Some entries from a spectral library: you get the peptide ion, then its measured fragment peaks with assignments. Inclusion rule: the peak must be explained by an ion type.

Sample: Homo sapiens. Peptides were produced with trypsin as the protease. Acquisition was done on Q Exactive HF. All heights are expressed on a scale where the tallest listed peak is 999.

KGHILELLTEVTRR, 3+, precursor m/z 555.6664
• 167.093 46 [internal GH-CO]
• 168.113 58 [b2-H2O]
• 169.098 45 [b2-NH3]
• 175.119 307 [y1]
• 186.124 92 [b2]
• 195.088 246 [internal GH]
• 201.123 44 [internal VT]
• 215.140 44 [internal LT]
• 223.156 151 [internal HI-CO]
• 251.151 138 [internal HI]
• 266.172 101 [y4²⁺]
• 295.188 36 [a3]
• 305.173 102 [b3-H2O]
• 306.154 51 [b3-NH3]
• 308.172 134 [internal GHI]
• 323.183 174 [b3]
• 381.217 75 [y6²⁺]
• 396.243 46 [b7²⁺]
• 408.273 70 [a4]
• 415.241 37 [y3-NH3]
• 432.271 39 [y3]
• 436.268 111 [b4]
• 437.760 40 [y7²⁺]
• 493.961 739 [y12³⁺]
• 494.296 949 [y12³⁺ 13C]
• 512.967 260 [y13³⁺]
• 514.312 41 [y4-NH3]
• 531.339 54 [y4]
• 549.351 38 [b5]
• 549.663 113 [parent-H2O³⁺]
• 549.992 544 [parent-NH3³⁺]
• 558.823 192 [y9²⁺]
• 615.366 999 [y10²⁺]
• 643.355 65 [y5-NH3]
• 660.380 51 [y5]
• 671.908 879 [y11²⁺]
• 678.396 53 [b6]
• 740.437 291 [y12²⁺]
• 744.401 117 [y6-NH3]
• 745.939 48 [b13²⁺]
• 761.431 87 [y6]
• 768.948 870 [y13²⁺]
• 791.481 91 [b7]
• 857.489 43 [y7-NH3]
Confidence: secure